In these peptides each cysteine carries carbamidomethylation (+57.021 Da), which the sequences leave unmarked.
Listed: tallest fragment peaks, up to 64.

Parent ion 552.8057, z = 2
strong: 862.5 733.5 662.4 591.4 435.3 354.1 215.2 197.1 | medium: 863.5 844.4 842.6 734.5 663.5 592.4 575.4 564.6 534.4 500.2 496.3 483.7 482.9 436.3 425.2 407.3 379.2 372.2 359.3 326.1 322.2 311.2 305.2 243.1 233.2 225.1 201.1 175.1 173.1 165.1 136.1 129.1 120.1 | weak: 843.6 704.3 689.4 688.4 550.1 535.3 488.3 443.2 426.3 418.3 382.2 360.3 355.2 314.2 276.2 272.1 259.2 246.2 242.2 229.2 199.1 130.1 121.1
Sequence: ELEAAGVIFR
Match confidence: very high
Alternatives: n/a
Elemental formula: C50H81N13O15; Calculated monoisotopic mass: 1103.5975 Da; Precursor mass error: -0.6 ppm; Share of listed intensity explained: 73%; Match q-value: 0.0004; Precursor neutral mass: 1103.597 Da
Interpreted peaks: imm. F at 120.1 | y1+ at 175.1 | a2+ at 215.2 | b2-H2O+ at 225.1 | b2+ at 243.1 | y2-NH3+ at 305.2 | y2+ at 322.2 | b3-H2O+ at 354.1 | b3+ at 372.2 | y3-NH3+ at 418.3 | b4-H2O+ at 425.2 | b4-H2O+ isotope at 426.3 | y3+ at 435.3 | y3+ isotope at 436.3 | b4+ at 443.2 | y9++ at 488.3 | b5-H2O+ at 496.3 | y4+ at 534.4 | y4+ isotope at 535.3 | y5+ at 591.4 | y5+ isotope at 592.4 | y6+ at 662.4 | y6+ isotope at 663.5 | y7+ at 733.5 | y7+ isotope at 734.5 | y8-H2O+ at 844.4 | y8+ at 862.5 | y8+ isotope at 863.5

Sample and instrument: The study's record names Rhizobium sp. Leaf68 and Sphingomonas sp. Leaf257. Proteins were proteolysed with trypsin. Tandem mass spectra were obtained on Orbitrap Fusion by means of HCD fragmentation. Fragments were measured at unit resolution, so match them within 0.5 m/z.